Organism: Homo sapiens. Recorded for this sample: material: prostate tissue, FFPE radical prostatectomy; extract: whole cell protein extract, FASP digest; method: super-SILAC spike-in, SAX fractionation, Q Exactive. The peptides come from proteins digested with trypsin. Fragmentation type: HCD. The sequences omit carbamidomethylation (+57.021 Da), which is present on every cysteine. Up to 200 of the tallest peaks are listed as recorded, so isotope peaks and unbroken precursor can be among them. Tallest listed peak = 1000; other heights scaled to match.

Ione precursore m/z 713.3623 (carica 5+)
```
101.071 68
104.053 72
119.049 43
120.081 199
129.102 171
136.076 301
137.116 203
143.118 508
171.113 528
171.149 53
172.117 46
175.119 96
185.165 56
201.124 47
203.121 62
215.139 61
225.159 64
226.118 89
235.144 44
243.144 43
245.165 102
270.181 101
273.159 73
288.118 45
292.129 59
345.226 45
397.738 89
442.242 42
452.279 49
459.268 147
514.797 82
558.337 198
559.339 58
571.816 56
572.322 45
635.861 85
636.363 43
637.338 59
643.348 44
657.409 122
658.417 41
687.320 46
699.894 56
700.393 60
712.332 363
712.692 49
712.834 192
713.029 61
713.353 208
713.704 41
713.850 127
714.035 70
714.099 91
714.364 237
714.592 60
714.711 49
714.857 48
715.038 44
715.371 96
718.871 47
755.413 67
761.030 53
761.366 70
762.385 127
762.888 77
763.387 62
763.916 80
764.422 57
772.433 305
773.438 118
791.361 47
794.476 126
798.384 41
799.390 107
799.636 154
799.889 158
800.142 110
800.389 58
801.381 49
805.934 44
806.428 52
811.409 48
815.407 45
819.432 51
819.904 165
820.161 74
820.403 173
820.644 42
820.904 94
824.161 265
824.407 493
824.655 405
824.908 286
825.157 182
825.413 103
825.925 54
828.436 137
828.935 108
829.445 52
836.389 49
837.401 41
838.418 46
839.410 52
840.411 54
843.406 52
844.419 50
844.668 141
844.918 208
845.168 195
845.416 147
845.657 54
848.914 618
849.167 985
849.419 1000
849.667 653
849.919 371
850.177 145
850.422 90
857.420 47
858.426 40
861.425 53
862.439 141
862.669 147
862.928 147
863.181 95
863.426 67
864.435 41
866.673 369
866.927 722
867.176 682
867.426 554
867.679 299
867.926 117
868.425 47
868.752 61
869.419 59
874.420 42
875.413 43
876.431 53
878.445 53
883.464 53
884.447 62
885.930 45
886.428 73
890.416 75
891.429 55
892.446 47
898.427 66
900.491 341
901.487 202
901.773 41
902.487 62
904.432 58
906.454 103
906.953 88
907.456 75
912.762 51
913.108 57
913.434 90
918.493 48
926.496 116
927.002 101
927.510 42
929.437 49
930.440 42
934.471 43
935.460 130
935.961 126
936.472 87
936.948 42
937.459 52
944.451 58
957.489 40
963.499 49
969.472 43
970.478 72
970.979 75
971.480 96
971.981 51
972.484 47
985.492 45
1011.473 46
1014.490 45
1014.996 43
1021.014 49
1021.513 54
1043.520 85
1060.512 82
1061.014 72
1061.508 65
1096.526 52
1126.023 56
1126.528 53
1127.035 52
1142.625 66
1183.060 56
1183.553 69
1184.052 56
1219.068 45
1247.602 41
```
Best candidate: VAVVQYSDRTRPEFYLN(+0.98)SYMNKQDVVNAVR [high, 98%]
Modified residues: deamidation on N17
Elemental formula: C157H244N44O49S
Theoretical neutral mass: 3561.7675 Da
Intensity explained: 23%
Protein: Collagen alpha-3(VI) chain (COL6A3, P12111)
Residues: 1067-1096
Organism: Homo sapiens
Order not shown by the fragments: V1-A2, V4-D8, R9-T10, R11-Y15, A28-V29
Labelled peaks: 101.071 Q immonium | 104.053 M immonium | 120.081 F immonium | 136.076 Y immonium | 143.118 a2 | 171.113 b2 | 172.117 b2 isotope | 175.119 y1 | 270.181 b3 | 345.226 y3 | 442.242 y4-NH3 | 459.268 y4 | 514.797 y9^2 | 558.337 y5 | 559.339 y5 isotope | 571.816 y10^2 | 572.322 y10^2 isotope | 637.338 y11^2 | 643.348 b6-NH3 | 657.409 y6 | 658.417 y6 isotope | 718.871 y12^2 | 755.413 y7-NH3 | 762.385 y13^2 | 762.888 y13^2 isotope | 763.387 y13^2 2nd isotope | 772.433 y7 | 773.438 y7 isotope | 815.407 y20^3 | 819.904 y14^2 | 820.403 y14^2 isotope | 820.904 y14^2 2nd isotope | 844.419 b8-H2O | 862.439 b8 | 876.431 y15^2 | 883.464 y8-NH3 | 900.491 y8 | 901.487 y8 isotope | 902.487 y8 2nd isotope | 906.454 b15^2 | 906.953 b15^2 isotope | 907.456 b15^2 2nd isotope | 969.472 b24^3 | 1142.625 y10